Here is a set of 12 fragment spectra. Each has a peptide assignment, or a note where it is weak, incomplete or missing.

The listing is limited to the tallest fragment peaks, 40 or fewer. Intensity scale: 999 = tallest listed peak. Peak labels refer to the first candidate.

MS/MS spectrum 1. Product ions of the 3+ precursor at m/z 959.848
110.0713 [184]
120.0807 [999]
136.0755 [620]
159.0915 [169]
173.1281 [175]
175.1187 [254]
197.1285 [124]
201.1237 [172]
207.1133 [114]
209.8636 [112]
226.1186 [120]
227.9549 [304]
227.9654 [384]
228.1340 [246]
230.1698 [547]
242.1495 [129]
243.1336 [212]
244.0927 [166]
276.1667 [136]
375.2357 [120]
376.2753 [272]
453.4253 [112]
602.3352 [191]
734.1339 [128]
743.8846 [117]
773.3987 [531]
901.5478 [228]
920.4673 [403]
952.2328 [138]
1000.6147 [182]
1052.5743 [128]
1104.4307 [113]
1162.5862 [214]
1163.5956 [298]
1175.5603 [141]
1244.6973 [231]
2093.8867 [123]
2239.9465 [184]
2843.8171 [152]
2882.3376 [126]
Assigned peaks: y1 (175.1187), y2 (276.1667), y3 (375.2357), y8 (901.5478), y9 (1000.6147), b4 (602.3352), b6 (773.3987), b7 (920.4673), b9 (1162.5862), imm F (120.0807), cleaved tag (230.1698), b9 isotope (1163.5956)
Sequences that fit:
1. (+229.16)-GSLDGNFLEVEELNEVNLSLVVTR picked at isotope +2 - likely
2. (+229.16)-GSLDGNFLEVEELN(+0.98)EVNLSLVVTR picked at isotope +1 - long shot
Protein's organism: Drosophila melanogaster

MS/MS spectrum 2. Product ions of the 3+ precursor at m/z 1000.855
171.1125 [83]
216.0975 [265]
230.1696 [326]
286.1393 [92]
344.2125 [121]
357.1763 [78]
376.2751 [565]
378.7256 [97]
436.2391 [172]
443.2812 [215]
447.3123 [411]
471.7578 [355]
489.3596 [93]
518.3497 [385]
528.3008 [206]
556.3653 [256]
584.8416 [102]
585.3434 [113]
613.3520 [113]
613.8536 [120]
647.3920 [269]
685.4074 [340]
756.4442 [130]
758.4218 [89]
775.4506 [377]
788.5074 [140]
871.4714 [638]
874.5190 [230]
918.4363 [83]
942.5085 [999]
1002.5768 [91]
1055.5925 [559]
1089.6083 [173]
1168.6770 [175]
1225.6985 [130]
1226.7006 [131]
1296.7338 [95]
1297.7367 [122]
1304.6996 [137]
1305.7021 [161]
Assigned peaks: y1 (376.2751), y2 (489.3596), y5 (788.5074), b7 (918.4363), cleaved tag (230.1696)
Sequences that fit:
1. (+229.16)-ASTAQDDSTGDGTTTTVM(+15.99)LIGELLK(+229.16) picked at isotope +1 - toss-up

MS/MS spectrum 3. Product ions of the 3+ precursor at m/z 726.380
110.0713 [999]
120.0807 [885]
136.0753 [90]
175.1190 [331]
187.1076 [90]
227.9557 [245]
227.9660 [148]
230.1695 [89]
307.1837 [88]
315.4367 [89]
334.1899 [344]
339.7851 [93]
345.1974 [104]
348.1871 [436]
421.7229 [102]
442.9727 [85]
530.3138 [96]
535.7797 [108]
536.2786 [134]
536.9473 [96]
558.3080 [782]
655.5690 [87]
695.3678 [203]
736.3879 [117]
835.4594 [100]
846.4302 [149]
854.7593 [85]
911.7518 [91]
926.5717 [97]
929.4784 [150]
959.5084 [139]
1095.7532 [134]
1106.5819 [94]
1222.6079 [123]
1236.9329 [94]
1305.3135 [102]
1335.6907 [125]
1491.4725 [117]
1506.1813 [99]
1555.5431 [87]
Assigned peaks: y1 (175.1190), y7 (846.4302), y8 (959.5084), y9 (1106.5819), b1 (345.1974), b3 (558.3080), b4 (695.3678), b4^2+ (348.1871), b5^2+ (421.7229), b7^2+ (535.7797), a3 (530.3138), int. SV (187.1076), imm H (110.0713), imm F (120.0807), cleaved tag (230.1695), b7^2+ isotope (536.2786)
Sequences that fit:
1. (+229.16)-DVNHFLDFLEELNSVR picked at isotope +1 - near certain
Calculated mass: 2175.1163 Da

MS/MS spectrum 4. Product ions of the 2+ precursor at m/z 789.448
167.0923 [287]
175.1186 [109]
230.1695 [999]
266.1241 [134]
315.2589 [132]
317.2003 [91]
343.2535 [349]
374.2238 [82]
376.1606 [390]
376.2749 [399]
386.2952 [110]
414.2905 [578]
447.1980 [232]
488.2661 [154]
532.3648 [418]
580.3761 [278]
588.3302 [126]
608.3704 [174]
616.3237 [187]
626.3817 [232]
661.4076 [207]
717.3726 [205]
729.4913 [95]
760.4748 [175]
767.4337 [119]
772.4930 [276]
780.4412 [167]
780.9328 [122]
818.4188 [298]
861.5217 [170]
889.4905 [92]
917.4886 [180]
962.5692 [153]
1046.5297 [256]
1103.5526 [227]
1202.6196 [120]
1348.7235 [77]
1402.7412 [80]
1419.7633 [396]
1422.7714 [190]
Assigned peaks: y1 (376.2749), y3 (532.3648), y4 (661.4076), y5 (760.4748), y6 (861.5217), y7 (962.5692), b1 (317.2003), b2 (374.2238), b3 (488.2661), b4 (616.3237), b5 (717.3726), b6 (818.4188), b7 (917.4886), b8 (1046.5297), b9 (1103.5526), b10 (1202.6196), a4 (588.3302), a7 (889.4905), p-18^2+ (780.4412), p-17^2+ (780.9328), cleaved tag (230.1695)
Sequences that fit:
1. (+229.16)-SGNQTTVEGVK(+229.16) - near certain
Calculated mass: 1576.8826 Da

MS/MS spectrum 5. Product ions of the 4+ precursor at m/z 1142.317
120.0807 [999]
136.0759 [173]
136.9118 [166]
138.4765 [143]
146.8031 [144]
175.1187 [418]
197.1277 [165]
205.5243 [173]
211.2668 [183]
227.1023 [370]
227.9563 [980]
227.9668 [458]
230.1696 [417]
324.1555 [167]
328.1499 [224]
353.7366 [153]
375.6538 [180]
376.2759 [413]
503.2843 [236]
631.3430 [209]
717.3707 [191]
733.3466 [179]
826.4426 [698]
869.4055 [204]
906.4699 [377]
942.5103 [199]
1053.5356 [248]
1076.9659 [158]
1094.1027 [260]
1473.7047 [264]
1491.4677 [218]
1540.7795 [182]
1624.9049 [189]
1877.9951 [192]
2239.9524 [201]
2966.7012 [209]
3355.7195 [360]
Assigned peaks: y1 (175.1187), y7 (826.4426), b2 (503.2843), b3 (631.3430), b5 (906.4699), b6 (1053.5356), int. PEP (324.1555), int. PET (328.1499), imm F (120.0807), cleaved tag (230.1696)
Sequences that fit:
1. (+229.16)-IC(+57.02)QFQFNTGFIPEPETLITFTNQDLDDLPDPEQVTPR picked at isotope +1 - toss-up
2. (+229.16)-IC(+57.02)QFQFN(+0.98)TGFIPEPETLITFTNQDLDDLPDPEQVTPR - long shot

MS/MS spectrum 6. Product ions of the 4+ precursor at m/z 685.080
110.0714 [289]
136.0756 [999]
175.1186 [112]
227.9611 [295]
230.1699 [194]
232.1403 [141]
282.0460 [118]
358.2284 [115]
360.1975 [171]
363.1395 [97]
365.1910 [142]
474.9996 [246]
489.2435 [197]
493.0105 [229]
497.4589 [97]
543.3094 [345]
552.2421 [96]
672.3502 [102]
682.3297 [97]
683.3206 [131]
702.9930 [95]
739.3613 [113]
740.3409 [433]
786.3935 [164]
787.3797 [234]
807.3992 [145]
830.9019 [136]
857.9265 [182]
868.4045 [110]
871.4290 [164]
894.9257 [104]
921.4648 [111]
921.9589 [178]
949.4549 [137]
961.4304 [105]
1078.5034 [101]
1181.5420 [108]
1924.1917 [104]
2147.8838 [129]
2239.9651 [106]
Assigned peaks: y1 (175.1186), y2 (232.1403), y3 (360.1975), y4 (489.2435), y6 (683.3206), y7 (740.3409), y8 (868.4045), y11 (1181.5420), y16^2+ (894.9257), b1 (358.2284), b3 (543.3094), b4 (672.3502), b6 (786.3935), b7 (949.4549), b8 (1078.5034), b13^2+ (807.3992), b14^2+ (871.4290), a7 (921.4648), imm H (110.0714), imm Y (136.0756), cleaved tag (230.1699)
Sequences that fit:
1. (+229.16)-QGQEGGYQ(+0.98)QRPPGQQQGGHEQGR - likely
2. (+229.16)-QGQEGGYQQ(+0.98)RPPGQQQGGHEQGR - long shot
Protein's organism: Drosophila melanogaster

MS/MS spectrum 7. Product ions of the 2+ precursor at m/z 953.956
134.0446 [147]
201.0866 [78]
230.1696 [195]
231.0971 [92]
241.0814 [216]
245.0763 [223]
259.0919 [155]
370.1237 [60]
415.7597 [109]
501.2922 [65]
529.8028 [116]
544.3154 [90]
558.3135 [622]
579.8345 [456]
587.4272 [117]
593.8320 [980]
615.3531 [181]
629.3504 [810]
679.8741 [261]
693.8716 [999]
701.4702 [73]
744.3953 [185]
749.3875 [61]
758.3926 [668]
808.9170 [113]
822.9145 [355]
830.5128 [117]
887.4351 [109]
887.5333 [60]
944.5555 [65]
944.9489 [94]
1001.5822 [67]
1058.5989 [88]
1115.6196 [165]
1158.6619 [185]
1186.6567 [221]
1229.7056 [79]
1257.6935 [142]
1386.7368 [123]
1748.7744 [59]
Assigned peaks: y1 (134.0446), b1 (587.4272), b2 (701.4702), b3 (830.5128), b4 (887.5333), b5 (944.5555), b6 (1001.5822), b7 (1058.5989), b7^2+ (529.8028), b8 (1115.6196), b8^2+ (558.3135), b9 (1186.6567), b9^2+ (593.8320), b10 (1257.6935), b10^2+ (629.3504), b11 (1386.7368), b11^2+ (693.8716), b12^2+ (758.3926), b13^2+ (822.9145), b14^2+ (887.4351), y2-18 (245.0763), b12-18^2+ (749.3875), a9 (1158.6619), a10 (1229.7056), p-18^2+ (944.9489), int. AE (201.0866), int. EE-28 (231.0971), int. EE-18 (241.0814), int. EE (259.0919), cleaved tag (230.1696)
Sequences that fit:
1. (+229.16)-K(+229.16)NQ(+0.98)GGGGGAAEEEED - very likely
Calculated mass: 1905.8958 Da; Protein's organism: Drosophila melanogaster

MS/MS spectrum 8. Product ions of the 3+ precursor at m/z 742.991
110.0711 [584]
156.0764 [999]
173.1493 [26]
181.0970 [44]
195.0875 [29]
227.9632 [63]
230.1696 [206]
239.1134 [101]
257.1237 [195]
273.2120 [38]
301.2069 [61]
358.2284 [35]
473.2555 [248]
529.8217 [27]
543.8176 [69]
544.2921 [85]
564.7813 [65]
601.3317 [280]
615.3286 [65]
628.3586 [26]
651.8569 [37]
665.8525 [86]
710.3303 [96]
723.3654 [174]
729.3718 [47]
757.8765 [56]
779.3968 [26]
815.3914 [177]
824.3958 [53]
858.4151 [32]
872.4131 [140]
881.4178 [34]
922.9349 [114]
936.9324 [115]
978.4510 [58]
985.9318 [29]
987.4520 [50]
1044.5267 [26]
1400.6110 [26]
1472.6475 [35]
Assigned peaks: -
Sequences that fit: not identified

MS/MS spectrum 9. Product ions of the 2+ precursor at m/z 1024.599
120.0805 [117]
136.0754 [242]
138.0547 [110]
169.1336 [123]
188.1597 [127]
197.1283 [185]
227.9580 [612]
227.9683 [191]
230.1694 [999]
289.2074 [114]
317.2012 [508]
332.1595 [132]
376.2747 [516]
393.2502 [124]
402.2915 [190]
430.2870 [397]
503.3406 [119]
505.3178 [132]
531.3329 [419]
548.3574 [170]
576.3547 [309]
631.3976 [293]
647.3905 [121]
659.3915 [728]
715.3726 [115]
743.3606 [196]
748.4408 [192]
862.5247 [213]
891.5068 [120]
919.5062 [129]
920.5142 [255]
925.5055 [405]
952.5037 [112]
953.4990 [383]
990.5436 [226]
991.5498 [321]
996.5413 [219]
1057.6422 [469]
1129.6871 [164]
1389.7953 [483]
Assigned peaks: y1 (376.2747), y2 (505.3178), y3 (576.3547), y4 (647.3905), y5 (748.4408), y8 (1057.6422), b1 (317.2012), b2 (430.2870), b3 (531.3329), b4 (659.3915), b6 (919.5062), b7 (990.5436), a1 (289.2074), a2 (402.2915), a3 (503.3406), a4 (631.3976), a6 (891.5068), int. PV-28 (169.1336), int. PV (197.1283), int. PYA (332.1595), imm Y (136.0754), cleaved tag (230.1694), b6 isotope (920.5142), b7 isotope (991.5498)
Sequences that fit:
1. (+229.16)-SLTQPYAPVLTAAEK(+229.16) picked at isotope +1 - near certain
Calculated mass: 2046.1767 Da; Protein's organism: Drosophila melanogaster

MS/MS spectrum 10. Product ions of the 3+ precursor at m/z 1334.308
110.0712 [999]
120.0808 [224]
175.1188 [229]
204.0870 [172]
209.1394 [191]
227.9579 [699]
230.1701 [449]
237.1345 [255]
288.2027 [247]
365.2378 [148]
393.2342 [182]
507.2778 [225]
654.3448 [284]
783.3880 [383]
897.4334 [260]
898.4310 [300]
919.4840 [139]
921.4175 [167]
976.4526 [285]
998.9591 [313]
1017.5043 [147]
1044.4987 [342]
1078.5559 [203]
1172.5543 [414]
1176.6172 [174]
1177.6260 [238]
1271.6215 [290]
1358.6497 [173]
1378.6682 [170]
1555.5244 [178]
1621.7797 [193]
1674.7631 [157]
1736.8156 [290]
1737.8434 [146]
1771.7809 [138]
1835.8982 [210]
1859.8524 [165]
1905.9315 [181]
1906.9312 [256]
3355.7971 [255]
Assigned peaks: y1 (175.1188), y2 (288.2027), y8 (919.4840), y11 (1176.6172), y13 (1378.6682), y15 (1621.7797), y18 (1905.9315), b1 (393.2342), b2 (507.2778), b3 (654.3448), b4 (783.3880), b5 (897.4334), b6 (1044.4987), b7 (1172.5543), b8 (1271.6215), b9 (1358.6497), b12 (1674.7631), b14 (1859.8524), b15^2+ (998.9591), b13-17 (1771.7809), a1 (365.2378), int. HV-28 (209.1394), int. HV (237.1345), imm H (110.0712), imm F (120.0808), cleaved tag (230.1701), y11 isotope (1177.6260), y18 isotope (1906.9312)
Sequences that fit:
1. (+229.16)-YNFENFQVSNSN(+0.98)NAHVAVNGWSDVGTNSLTSELR - toss-up
2. (+229.16)-YNFENFQVSNSNNAHVAVNGWSDVGTNSLTSELR picked at isotope +1 - long shot
3. (+229.16)-YNFENFQVSNSNNAHVAVN(+0.98)GWSDVGTNSLTSELR - long shot
4. (+229.16)-YNFENFQVSN(+0.98)SNNAHVAVNGWSDVGTNSLTSELR - long shot

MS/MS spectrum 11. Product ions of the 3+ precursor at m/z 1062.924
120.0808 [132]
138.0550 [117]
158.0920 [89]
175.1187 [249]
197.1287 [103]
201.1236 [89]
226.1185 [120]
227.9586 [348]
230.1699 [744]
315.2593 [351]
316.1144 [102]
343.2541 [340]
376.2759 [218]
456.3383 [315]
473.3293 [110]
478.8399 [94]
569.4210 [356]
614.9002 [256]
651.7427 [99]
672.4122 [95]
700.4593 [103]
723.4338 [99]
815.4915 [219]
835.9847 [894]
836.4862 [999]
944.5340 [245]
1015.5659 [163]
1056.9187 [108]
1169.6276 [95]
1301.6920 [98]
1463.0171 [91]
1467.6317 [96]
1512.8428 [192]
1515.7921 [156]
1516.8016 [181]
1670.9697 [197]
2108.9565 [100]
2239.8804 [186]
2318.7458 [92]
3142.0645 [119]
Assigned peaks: y1 (175.1187), y8^2+ (614.9002), y9^2+ (672.4122), y12 (1670.9697), y12^2+ (835.9847), b1 (343.2541), b2 (456.3383), b3 (569.4210), b4 (700.4593), b5 (815.4915), b6 (944.5340), b7 (1015.5659), b10 (1301.6920), b12 (1515.7921), y1-17 (158.0920), a1 (315.2593), p-17^3+ (1056.9187), int. DEA (316.1144), cleaved tag (230.1699), y12^2+ isotope (836.4862), b12 isotope (1516.8016)
Sequences that fit:
1. (+229.16)-ILIMDEATANVDPETDK(+229.16)LIQQTIR picked at isotope +1 - near certain
Calculated mass: 3184.7419 Da; Protein's organism: Drosophila melanogaster

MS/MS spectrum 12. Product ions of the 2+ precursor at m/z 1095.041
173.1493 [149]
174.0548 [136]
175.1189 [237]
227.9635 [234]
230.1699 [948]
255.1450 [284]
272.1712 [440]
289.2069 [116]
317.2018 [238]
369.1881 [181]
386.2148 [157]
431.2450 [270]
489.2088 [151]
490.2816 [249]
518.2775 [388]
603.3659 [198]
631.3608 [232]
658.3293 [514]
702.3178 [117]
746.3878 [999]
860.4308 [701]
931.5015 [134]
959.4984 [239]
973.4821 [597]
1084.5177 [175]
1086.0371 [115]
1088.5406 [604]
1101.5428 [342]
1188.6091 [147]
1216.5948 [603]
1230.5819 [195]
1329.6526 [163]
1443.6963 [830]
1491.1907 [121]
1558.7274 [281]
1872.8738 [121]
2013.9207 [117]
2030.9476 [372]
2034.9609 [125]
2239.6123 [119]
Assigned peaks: y1 (175.1189), y2 (272.1712), y3 (386.2148), y8 (973.4821), y9 (1101.5428), y10 (1230.5819), y11 (1329.6526), y12 (1443.6963), y13 (1558.7274), y16 (1872.8738), b1 (317.2018), b2 (431.2450), b3 (518.2775), b4 (631.3608), b5 (746.3878), b6 (860.4308), b7 (959.4984), b8 (1088.5406), b9 (1216.5948), y2-17 (255.1450), y3-17 (369.1881), y5-17 (658.3293), y9-17 (1084.5177), a1 (289.2069), a3 (490.2816), a4 (603.3659), a7 (931.5015), a9 (1188.6091), p-18^2+ (1086.0371), int. PSNW(+3.99) (489.2088), int. PSNW(+3.99)VN (702.3178), cleaved tag (230.1699)
Sequences that fit:
1. (+229.16)-SNSLDNVEQPSNW(+3.99)VNPR - very likely
Calculated mass: 2188.0712 Da

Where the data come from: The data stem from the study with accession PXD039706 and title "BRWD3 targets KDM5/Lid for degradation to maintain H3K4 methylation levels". The origin of the sample is Drosophila melanogaster. The study asks how the Cul4-DDB1 substrate receptor BRWD3 controls H3K4 methylation in Drosophila. Anti-HA immunoprecipitates from embryos expressing BRWD3-HA and from Oregon-R control embryos (three biological replicates each) were TMT-labelled, pooled and analysed together to find BRWD3 interactors. Conditions of this sample: material: embryos; time: 18-24 h after egg laying; extract: anti-HA immunoprecipitation; mixed conditions: BRWD3-HA IP and Oregon-R control IP, 3 replicates each. Proteolysis: trypsin. How were the spectra acquired? On Orbitrap Fusion, using HCD.